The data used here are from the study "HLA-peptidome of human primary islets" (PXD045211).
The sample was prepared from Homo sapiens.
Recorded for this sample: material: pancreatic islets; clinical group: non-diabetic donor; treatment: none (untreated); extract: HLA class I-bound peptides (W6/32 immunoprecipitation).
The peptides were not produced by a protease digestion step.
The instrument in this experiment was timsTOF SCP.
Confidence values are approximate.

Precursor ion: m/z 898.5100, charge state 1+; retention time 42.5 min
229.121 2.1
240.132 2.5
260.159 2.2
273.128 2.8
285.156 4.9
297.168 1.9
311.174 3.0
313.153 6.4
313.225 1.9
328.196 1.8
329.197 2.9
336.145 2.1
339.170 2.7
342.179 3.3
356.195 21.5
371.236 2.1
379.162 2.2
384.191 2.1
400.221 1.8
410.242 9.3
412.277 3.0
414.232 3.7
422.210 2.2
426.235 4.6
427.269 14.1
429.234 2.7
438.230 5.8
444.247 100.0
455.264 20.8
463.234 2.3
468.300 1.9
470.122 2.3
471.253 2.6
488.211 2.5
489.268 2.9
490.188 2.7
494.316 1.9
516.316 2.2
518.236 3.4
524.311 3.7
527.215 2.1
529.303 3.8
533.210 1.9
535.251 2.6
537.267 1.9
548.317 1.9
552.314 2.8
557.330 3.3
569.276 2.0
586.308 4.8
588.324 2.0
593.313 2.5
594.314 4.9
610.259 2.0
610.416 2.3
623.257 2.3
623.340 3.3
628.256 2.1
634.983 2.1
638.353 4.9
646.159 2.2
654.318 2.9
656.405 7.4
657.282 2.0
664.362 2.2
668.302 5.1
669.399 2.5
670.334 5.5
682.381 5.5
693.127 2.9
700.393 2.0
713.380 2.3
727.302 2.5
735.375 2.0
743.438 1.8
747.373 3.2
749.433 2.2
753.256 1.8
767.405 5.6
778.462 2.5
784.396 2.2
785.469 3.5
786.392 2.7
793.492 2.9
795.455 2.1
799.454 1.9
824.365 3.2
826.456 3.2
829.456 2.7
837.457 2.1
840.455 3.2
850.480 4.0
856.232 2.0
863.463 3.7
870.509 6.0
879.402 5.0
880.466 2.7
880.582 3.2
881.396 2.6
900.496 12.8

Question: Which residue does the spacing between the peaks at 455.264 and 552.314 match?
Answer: The gap amounts to 97.050; the matching residue is proline (P) at residue mass 97.053.

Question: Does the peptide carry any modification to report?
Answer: No, none to report.

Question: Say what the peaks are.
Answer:
* 260.16 = y2+
* 444.25 = y4+
* 285.16 = b3+
* 356.20 = b4+
* 455.26 = b5+
* 552.31 = b6+
* 767.41 = b8+
* 426.24 = y4-H2O+
* 339.17 = b4-NH3+
* 438.23 = b5-NH3+
* 328.20 = a4+
* 427.27 = a5+
* 313.15 = internal-PSQ

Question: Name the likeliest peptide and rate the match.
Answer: GLNAVPSQI
Assignment confidence: 95%
Next best: NQLVPTNL [5%]
Another sequence also explains some of the peaks.

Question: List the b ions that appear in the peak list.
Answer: b3, b4, b5, b6 and b8.

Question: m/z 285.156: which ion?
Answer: The peak at m/z 285.156 is b3+: the first 3 residues (GLN), charge 1+.

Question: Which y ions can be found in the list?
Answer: y2 and y4.